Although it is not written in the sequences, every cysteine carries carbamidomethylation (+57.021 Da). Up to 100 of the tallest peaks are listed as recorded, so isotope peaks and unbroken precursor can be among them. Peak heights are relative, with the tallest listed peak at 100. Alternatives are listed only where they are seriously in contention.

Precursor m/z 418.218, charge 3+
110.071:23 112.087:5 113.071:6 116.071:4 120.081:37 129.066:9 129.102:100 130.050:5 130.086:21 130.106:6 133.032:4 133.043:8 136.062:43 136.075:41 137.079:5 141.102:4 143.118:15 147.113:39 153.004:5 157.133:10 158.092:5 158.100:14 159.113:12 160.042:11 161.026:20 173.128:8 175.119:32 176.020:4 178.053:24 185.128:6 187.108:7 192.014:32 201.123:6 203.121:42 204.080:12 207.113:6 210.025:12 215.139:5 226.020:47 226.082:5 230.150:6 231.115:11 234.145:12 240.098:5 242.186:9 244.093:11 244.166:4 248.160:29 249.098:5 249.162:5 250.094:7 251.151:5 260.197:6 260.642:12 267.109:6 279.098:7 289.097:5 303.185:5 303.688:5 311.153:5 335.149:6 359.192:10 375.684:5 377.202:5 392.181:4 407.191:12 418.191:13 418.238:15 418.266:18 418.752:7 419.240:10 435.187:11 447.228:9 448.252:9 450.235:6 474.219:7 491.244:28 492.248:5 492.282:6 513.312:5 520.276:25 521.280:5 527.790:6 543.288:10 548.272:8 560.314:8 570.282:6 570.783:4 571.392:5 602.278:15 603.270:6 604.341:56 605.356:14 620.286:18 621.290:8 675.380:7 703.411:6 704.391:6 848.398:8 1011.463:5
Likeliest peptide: IKYDIENETK
Confidence: 0.99
Mods: none
Chemical formula: C55H89N13O20
Calculated mass: 1251.6347 Da
Share of listed intensity explained: 35%
Residues whose order the peaks leave open: none
Explained peaks: 129.102 = y1-H2O | 136.075 = Y immonium | 147.113 = y1 | 248.160 = y2 | 491.244 = y4 | 520.276 = b4 | 130.086 = y1-NH3 | 620.286 = y5 | 602.278 = y5-H2O | 407.191 = internal KYD | 260.642 = b4^2 | 359.192 = y3-H2O | 242.186 = b2 | 848.398 = y7 | 621.290 = y5 M+1 | 474.219 = y4-NH3 | 230.150 = y2-H2O | 130.106 = y1-H2O M+1 | 570.282 = y9^2 | 492.282 = a4 | 492.248 = y4 M+1 | 521.280 = b4 M+1 | 137.079 = Y immonium M+1 | 1011.463 = y8 | 377.202 = y3 | 249.162 = y2 M+1 | 570.783 = y9^2 M+1 | 116.071 = y2-NH3^2 | 392.181 = internal YDI

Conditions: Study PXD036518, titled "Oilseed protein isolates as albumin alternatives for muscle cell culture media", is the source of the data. The sample: organism: Brassica napus; material: rapeseed protein isolate; extract: alkaline extraction, acid precipitation, soluble at pH 7.2, ultrafiltration 3 kDa. Enzyme: trypsin. Instrument: Orbitrap Exploris 480; fragmentation: HCD.